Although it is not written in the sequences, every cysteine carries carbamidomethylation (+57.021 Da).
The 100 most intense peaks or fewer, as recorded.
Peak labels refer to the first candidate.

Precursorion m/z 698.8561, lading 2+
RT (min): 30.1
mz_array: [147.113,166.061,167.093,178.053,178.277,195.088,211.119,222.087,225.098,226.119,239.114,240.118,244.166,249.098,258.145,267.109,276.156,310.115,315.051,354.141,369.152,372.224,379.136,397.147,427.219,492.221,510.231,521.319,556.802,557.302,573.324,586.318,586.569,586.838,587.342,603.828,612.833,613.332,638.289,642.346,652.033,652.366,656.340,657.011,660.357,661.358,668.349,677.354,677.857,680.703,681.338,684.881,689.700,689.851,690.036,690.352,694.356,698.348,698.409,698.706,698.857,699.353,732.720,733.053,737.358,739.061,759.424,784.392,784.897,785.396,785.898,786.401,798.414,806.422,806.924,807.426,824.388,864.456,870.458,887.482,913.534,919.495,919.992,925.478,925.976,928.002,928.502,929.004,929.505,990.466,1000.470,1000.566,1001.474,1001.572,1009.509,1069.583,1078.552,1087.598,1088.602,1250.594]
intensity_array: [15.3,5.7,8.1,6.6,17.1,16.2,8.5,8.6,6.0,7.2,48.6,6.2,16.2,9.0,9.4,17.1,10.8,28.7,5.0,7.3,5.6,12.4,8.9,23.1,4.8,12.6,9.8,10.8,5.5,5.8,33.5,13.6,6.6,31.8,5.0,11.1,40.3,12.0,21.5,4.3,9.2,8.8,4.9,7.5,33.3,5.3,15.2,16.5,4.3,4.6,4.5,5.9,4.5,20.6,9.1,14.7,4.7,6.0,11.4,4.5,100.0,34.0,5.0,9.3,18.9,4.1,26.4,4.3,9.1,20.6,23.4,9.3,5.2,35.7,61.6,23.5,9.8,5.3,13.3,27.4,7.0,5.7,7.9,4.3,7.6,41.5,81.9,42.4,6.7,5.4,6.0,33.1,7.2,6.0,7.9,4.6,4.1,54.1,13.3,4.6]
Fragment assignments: 147.11: y1 +K | 276.16: y2 +E | 573.32: y5 +PSL | 660.36: y6 +S | 759.42: y7 +V | 887.48: y8 +Q | 1000.57: y9 +L | 1087.60: y10 +S | 612.83: y11^2+ +H | 310.12: b2 +[Carbamyl]-EH | 397.15: b3 +S | 510.23: b4 +L | 638.29: b5 +Q | 737.36: b6 +V | 824.39: b7 +S | 1250.59: b11 | 258.15: y2-18 | 642.35: y6-18 | 870.46: y8-17 | 1069.58: y10-18 | 603.83: y11-18^2+ | 379.14: b3-18 | 492.22: b4-18 | 990.47: b9-18 | 369.15: a3 | 689.85: parent-18^2+ | 698.86: parent^2+ | 427.22: internal PSLE | 613.33: y11^2+ isotope | 661.36: y6 isotope | 690.35: parent-18^2+ isotope | 699.35: parent^2+ isotope | 1001.57: y9 isotope | 1088.60: y10 isotope
Peptide candidates: {"[Carbamyl]-EHSLQVSPSLEK": "probable, 85%"}
PTMs: carbamylation on the N-terminus; Formula: C59H97N17O22; Monoisotopic mass: 1395.6994 Da; Error: -1.3 ppm; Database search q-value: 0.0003; Source protein: Kinesin-like protein KIF20A (KIF20A, O95235); Position in protein: 526-537; Organism: Homo sapiens; Precursor neutral mass: 1395.698 Da

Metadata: The study covers Homo sapiens and Mus musculus. The sample: genotype: JMJD5 catalytically dead mutant. Proteins were digested with trypsin. How were the spectra acquired? On Orbitrap Fusion Lumos, using HCD.